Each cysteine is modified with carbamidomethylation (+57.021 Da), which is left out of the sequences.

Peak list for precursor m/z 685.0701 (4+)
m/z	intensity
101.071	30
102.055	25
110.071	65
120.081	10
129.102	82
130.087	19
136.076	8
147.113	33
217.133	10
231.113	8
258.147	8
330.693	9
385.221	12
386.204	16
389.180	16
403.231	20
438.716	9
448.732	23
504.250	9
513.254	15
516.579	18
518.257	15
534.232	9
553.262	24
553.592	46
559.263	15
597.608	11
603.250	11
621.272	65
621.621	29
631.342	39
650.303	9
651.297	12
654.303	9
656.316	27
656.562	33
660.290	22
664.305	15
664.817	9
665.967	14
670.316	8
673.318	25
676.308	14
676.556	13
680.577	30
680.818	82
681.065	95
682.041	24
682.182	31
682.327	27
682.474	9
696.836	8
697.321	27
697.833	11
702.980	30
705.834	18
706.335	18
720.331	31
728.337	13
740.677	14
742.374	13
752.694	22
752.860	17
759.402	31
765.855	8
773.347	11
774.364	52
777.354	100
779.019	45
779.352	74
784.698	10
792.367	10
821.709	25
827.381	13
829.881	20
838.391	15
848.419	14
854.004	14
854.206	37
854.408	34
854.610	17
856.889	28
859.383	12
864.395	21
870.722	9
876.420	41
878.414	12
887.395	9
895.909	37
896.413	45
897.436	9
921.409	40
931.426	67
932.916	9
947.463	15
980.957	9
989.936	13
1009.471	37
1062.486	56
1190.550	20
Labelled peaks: [(147.113, "y1"), (403.231, "y3"), (518.257, "y4"), (631.342, "y5"), (759.402, "y6"), (448.732, "y7 2+"), (513.254, "y8 2+"), (705.834, "y11 2+"), (774.364, "y12 2+"), (516.579, "y12 3+"), (838.391, "y13 2+"), (559.263, "y13 3+"), (895.909, "y14 2+"), (597.608, "y14 3+"), (931.426, "y15 2+"), (980.957, "y16 2+"), (654.303, "y16 3+"), (1009.471, "y17 2+"), (673.318, "y17 3+"), (706.335, "y18 3+"), (656.316, "y22 4+"), (534.232, "b4"), (621.272, "b5"), (720.331, "b6"), (777.354, "b7"), (389.180, "b7 2+"), (876.420, "b8"), (438.716, "b8 2+"), (947.463, "b9"), (1062.486, "b10"), (1190.550, "b11"), (664.305, "b12 2+"), (728.337, "b13 2+"), (792.367, "b14 2+"), (856.889, "b15 2+"), (921.409, "b16 2+"), (989.936, "b17 2+"), (660.290, "b17 3+"), (702.980, "b18 3+"), (740.677, "b19 3+"), (779.019, "b20 3+"), (821.709, "b21 3+"), (864.395, "b22 3+"), (129.102, "y1-H2O"), (130.087, "y1-NH3"), (258.147, "y2-NH3"), (385.221, "y3-H2O"), (386.204, "y3-NH3"), (742.374, "y6-NH3"), (504.250, "y8-H2O 2+"), (696.836, "y11-H2O 2+"), (697.321, "y11-NH3 2+"), (765.855, "y12-NH3 2+"), (829.881, "y13-NH3 2+"), (887.395, "y14-NH3 2+"), (603.250, "b5-H2O"), (680.577, "prec-H2O 4+"), (680.818, "prec-NH3 4+"), (101.071, "Q immonium"), (102.055, "E immonium"), (110.071, "H immonium"), (120.081, "F immonium"), (656.562, "y22 4+ 13C"), (681.065, "prec-NH3 4+ 13C"), (779.352, "b20 3+ 13C"), (896.413, "y14 2+ 13C")]
Interpretation: DRDFSVGVADQHQQEEHQLDQQK - 99%
Elemental formula: C113H173N37O43
Explained intensity: 77%
Bond coverage: 20 of 22
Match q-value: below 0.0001
Measured neutral mass: 2736.251 Da

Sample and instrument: Bead-beating lysis in 5% SDS, S-Trap digestion with trypsin, 1 µg peptides on 75 cm PepMap C18 nanoLC, 140 min gradient, Orbitrap Exploris 480 DDA top-15. Sample conditions: material: tempeh; extract: SDS lysate, S-Trap tryptic peptides. Protein digestion was performed with trypsin. Instrument: Orbitrap Exploris 480, HCD.